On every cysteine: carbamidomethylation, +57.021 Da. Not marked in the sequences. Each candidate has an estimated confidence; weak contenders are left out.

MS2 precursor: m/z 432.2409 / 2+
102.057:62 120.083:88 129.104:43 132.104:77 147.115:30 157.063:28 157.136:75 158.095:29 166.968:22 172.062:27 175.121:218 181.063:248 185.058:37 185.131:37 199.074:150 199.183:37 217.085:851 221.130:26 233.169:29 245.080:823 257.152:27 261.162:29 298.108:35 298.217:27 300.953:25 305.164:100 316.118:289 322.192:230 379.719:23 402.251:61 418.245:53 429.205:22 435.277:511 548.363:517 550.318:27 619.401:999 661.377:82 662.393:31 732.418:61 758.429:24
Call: DEALLFR - secure
Modifications: none
Calculated mass: 862.4549 Da
Precursor mass error: +14.3 ppm
Explained intensity: 81%
Bonds covered: 5 of 6
Measured neutral mass: 862.467 Da
Residues the ladder does not order: D1-E2
Fragment matches: y1+ at 175.121, y2+ at 322.192, y3+ at 435.277, y4+ at 548.363, y5+ at 619.401, b2+ at 245.080, b3+ at 316.118, b4+ at 429.205, y1-NH3+ at 158.095, y2-NH3+ at 305.164, b3-H2O+ at 298.108, a2+ at 217.085, int(AL-CO) at 157.136, int(AL) at 185.131, int(LF-CO) at 233.169, int(LF) at 261.162, int(ALL) at 298.217, imm(E) at 102.057, imm(F) at 120.083

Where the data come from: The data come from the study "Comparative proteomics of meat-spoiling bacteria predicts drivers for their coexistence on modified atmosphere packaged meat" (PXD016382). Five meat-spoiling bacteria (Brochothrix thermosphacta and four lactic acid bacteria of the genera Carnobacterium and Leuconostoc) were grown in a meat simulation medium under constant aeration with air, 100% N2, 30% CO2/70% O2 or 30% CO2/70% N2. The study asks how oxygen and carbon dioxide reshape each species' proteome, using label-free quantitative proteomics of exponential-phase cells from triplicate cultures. Protease for the digest: trypsin. Acquired on Q Exactive HF-X with HCD.